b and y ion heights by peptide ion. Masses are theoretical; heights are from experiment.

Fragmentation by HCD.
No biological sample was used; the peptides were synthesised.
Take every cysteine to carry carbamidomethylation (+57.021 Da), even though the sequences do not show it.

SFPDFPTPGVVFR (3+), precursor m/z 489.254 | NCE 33
175.119 274 y(1)
235.108 199 b(2)
322.187 117 y(2)
332.160 117 b(3)
337.703 538 y(6) 2+
421.256 266 y(3)
447.187 58 b(4)
520.324 228 y(4)
577.346 660 y(5)
594.256 72 b(5)
674.398 999 y(6)
775.446 61 y(7)
872.499 447 y(8)
1019.567 84 y(9)

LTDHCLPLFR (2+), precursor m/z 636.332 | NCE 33
175.119 999 y(1)
215.139 128 b(2)
322.187 97 y(2)
471.753 448 y(7) 2+
529.266 165 y(8) 2+
532.324 599 y(4)
579.790 220 y(9) 2+
627.255 95 b(5)
645.408 395 y(5)
740.340 135 b(6)
805.439 723 y(6)
942.498 199 y(7)
1057.525 182 y(8)

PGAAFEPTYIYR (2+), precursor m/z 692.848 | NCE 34
155.081 349 b(2)
175.119 297 y(1)
226.119 603 b(3)
297.156 325 b(4)
338.182 88 y(2)
406.719 20 y(6) 2+
444.224 82 b(5)
451.266 34 y(3)
471.240 11 y(7) 2+
573.267 59 b(6)
614.330 32 y(4)
715.377 37 y(5)
812.430 999 y(6)
941.473 388 y(7)
1088.541 534 y(8)
1159.578 270 y(9)
1230.615 162 y(10)
1287.637 380 y(11)

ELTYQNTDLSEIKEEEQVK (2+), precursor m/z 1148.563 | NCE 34
147.113 432 y(1)
243.134 999 b(2)
246.181 450 y(2)
344.182 651 b(3)
503.282 397 y(4)
761.368 474 y(6)
889.463 887 y(7)
1002.547 294 y(8)
1131.589 294 y(9)
1218.621 960 y(10)
1331.705 548 y(11)
1547.780 457 y(13)
1661.823 362 y(14)